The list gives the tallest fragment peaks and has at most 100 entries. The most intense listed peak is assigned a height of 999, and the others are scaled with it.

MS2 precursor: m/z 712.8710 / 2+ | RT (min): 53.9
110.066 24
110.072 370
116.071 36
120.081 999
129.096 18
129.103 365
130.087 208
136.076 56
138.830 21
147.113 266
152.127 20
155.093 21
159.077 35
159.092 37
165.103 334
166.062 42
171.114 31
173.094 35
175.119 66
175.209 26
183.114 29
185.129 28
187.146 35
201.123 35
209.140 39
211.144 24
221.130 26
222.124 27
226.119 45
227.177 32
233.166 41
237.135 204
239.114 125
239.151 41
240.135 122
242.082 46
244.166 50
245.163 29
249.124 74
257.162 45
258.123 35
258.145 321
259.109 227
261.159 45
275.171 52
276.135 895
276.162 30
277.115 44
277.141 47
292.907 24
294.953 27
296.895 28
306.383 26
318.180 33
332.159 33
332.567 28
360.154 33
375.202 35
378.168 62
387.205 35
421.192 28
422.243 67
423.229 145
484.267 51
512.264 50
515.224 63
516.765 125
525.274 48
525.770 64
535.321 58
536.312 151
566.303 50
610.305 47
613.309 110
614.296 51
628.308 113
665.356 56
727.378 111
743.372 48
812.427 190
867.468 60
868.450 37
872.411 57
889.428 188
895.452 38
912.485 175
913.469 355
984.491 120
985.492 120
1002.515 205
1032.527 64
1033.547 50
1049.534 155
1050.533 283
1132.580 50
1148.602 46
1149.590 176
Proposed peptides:
  FQVHTFEIFQ[Deamidated]K	highly likely
PTMs: deamidation on Q10
Formula: C69H97N15O18
Calculated mass: 1423.7136 Da
Matched intensity: 70%
Backbone bonds with an ion: 9 of 10
Protein: Transmembrane and coiled-coil domain-containing protein 3 (TMCO3, Q6UWJ1)
Neutral mass: 1423.727 Da
Annotation: H immonium at 110.07 | F immonium at 120.08 | y1-18 at 129.10 | y1-17 at 130.09 | y1 at 147.11 | VH-28 internal at 209.14 | TF-28 internal at 221.13 | VH internal at 237.14 | HT internal at 239.11 | TF internal at 249.12 | b2-18 at 258.12 | y2-18 at 258.15 | b2-17 at 259.11 | b2 at 276.14 | y2 at 276.16 | b3 at 375.20 | TFE internal at 378.17 | y3 at 423.23 | a4 at 484.27 | b4 at 512.26 | y8-18^2+ at 516.77 | y8^2+ at 525.77 | y4 at 536.31 | y9-18^2+ at 566.30 | b5 at 613.31 | y5 at 665.36 | y6 at 812.43 | b7-17 at 872.41 | b7 at 889.43 | y7-18 at 895.45 | y7 at 913.47 | b8-18 at 984.49 | b8-17 at 985.49 | b8 at 1002.52 | y8-18 at 1032.53 | y8 at 1050.53 | y9-17 at 1132.58 | b9 at 1149.59

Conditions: The biological material was derived from Homo sapiens. Fragment ions were generated by HCD.